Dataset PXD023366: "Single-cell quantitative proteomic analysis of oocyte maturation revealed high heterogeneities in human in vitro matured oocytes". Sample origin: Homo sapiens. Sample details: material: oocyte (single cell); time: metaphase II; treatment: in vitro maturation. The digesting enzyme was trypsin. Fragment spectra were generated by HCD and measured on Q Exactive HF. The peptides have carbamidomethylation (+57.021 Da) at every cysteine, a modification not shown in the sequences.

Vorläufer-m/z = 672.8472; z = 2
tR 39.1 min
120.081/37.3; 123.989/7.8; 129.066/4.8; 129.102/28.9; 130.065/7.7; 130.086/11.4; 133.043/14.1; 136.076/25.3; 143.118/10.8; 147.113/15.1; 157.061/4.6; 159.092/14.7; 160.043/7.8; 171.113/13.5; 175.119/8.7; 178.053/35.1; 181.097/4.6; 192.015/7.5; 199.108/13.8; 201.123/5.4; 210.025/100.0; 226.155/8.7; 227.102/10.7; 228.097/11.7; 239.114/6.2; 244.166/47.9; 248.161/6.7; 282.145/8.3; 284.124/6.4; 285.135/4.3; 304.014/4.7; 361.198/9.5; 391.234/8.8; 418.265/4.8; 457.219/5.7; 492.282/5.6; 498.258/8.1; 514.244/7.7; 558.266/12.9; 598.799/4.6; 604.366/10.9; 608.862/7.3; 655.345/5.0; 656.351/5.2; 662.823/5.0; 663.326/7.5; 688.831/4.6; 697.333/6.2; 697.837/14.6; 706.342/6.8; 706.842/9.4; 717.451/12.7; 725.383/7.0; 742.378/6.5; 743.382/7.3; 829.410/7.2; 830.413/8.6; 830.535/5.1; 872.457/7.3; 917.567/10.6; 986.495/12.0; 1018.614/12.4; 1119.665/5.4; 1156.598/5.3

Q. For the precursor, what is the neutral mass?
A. 1343.680 Da [(m/z − 1.00728) × 2].

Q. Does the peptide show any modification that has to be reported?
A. No.

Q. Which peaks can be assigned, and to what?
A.
mz,ion
120.081,F immonium
159.092,W immonium
175.119,y1
228.097,b3-H2O
361.198,y2
498.258,y3
725.383,y5
872.457,y6
986.495,y7
1156.598,y9

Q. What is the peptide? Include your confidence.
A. STGLNFNLHWR
P(correct): 0.99
Probable second peptide in the scan: GAPTTSLISVAVTK, charge 2, m/z 672.89; its peaks: b2 129.066, y1 147.113, y2 248.161, y4 418.265, y6 604.366, y7 717.451, y8 830.535, y9 917.567, y10 1018.614, y11 1119.665